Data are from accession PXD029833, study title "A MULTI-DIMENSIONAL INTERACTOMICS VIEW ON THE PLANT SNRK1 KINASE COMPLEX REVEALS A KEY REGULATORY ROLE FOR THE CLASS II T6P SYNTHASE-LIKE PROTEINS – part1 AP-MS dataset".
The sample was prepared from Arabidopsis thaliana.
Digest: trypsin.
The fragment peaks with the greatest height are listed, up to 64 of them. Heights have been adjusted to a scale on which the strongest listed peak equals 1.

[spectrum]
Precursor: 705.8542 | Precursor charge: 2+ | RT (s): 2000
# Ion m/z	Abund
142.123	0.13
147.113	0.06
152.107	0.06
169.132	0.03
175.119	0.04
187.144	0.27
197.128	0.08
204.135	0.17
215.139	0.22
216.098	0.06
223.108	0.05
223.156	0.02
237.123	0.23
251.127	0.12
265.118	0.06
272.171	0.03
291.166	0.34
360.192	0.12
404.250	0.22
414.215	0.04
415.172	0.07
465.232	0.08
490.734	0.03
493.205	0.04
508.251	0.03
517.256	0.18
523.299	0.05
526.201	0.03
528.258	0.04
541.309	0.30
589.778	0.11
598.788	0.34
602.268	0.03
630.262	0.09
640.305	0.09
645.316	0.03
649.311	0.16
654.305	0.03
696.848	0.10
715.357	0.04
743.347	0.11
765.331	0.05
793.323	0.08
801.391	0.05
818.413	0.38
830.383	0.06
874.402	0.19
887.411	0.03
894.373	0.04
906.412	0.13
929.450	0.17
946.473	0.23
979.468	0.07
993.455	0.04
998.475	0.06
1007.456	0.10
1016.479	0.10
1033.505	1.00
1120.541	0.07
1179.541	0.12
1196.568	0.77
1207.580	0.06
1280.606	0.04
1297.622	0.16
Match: LTYSQNYHLSGK - 99%
Modified residues: none
Calculated monoisotopic mass: 1409.6939 Da
Intensity explained: 81%
Bonds covered: 10 of 11
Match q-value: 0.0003
Measured neutral mass: 1409.694 Da
Residues the ladder does not order: N6-Y7
Fragment ions: {"1033.505": "y9", "1196.568": "y10", "818.413": "y7", "598.788": "y10^2+", "291.166": "y3", "541.309": "y5", "187.144": "a2", "237.123": "internal-TY-CO", "946.473": "y8", "404.250": "y4", "215.139": "b2", "517.256": "y9^2+", "929.450": "y8-NH3", "204.135": "y2", "1297.622": "y11", "649.311": "y11^2+", "360.192": "b3-H2O", "1179.541": "y10-NH3", "589.778": "y10-H2O^2+", "1007.456": "b8", "1016.479": "y9-NH3", "696.848": "prec-H2O^2+", "640.305": "y11-H2O^2+", "197.128": "b2-H2O", "465.232": "b4", "979.468": "a8", "1120.541": "b9", "415.172": "internal-NYH", "147.113": "y1", "1207.580": "b10", "265.118": "internal-TY", "216.098": "internal-SQ", "523.299": "y5-H2O", "801.391": "y7-NH3", "493.205": "internal-YSQN", "414.215": "internal-YHL", "528.258": "internal-NYHL", "508.251": "y9-H2O^2+"}